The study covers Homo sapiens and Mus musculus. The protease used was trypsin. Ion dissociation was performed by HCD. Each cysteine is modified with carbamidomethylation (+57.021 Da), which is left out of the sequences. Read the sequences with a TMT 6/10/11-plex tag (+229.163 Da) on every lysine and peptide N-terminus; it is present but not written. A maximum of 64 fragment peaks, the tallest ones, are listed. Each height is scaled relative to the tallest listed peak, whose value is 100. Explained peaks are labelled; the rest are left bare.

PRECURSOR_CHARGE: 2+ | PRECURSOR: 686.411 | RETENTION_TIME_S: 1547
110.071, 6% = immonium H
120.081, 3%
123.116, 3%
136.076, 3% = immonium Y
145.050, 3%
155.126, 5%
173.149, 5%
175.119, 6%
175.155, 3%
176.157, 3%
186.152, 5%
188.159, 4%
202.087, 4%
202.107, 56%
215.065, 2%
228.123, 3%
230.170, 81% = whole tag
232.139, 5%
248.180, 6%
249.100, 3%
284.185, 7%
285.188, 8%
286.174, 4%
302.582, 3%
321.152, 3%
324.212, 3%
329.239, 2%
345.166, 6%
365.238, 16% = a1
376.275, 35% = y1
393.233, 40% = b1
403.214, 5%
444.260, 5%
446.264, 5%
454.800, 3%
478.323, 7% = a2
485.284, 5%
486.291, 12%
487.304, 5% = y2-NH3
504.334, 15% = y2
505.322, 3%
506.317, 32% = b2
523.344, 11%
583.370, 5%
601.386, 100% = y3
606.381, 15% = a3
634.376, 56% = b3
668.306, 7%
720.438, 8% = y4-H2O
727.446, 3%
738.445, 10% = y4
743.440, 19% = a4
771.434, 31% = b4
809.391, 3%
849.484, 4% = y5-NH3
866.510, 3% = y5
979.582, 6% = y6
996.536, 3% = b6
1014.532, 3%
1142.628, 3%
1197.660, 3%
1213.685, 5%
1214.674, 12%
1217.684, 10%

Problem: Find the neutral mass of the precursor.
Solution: 1370.807 Da; that is (m/z − 1.00728) times 2.

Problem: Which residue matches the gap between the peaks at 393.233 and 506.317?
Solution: Observed difference: 113.084. Matching residue: leucine or isoleucine (L/I). Residue mass: 113.084.

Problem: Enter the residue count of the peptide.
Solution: Residues: 7.

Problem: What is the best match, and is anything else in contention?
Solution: YLQHPQK
ID confidence: confident

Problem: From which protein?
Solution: Adhesion G-protein coupled receptor G1 (Adgrg1, Q8K209, Mus musculus), residues 189 to 195.

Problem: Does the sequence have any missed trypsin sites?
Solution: Missed cleavages: none.

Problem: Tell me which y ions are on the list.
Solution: y1, y2, y3, y4, y5 and y6.